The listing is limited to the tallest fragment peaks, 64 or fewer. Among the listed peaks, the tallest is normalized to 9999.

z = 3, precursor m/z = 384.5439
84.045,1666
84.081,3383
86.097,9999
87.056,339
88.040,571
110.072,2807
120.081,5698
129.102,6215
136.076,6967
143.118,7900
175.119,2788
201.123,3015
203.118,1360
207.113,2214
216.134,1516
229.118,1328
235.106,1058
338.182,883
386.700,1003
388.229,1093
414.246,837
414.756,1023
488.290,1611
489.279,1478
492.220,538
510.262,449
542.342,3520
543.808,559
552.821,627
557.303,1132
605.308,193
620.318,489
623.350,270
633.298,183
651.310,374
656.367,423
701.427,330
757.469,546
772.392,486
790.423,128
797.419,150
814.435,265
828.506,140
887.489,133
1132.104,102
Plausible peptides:
1) TVHPTDLNVR | 0.95
Formula: C49H82N16O16 | Share of listed intensity explained: 29% | Bonds covered: 5 of 9 | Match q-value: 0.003 | Residues the ladder does not order: T1-V2, P4-D6, N8-V9
Ions assigned:
m/z 86.097: immonium L/I
m/z 201.123: b2
m/z 110.072: immonium H
m/z 175.119: y1
m/z 388.229: y3
m/z 338.182: b3
m/z 88.040: immonium D
m/z 651.310: b6
m/z 87.056: immonium N
m/z 814.435: y7
m/z 633.298: b6-H2O
m/z 797.419: y7-NH3

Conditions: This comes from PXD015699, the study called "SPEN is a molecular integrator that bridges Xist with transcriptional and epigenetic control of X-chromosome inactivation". Sample: Mus musculus. The peptides come from proteins digested with trypsin. Spectra from Q Exactive HF-X, fragmentation method HCD.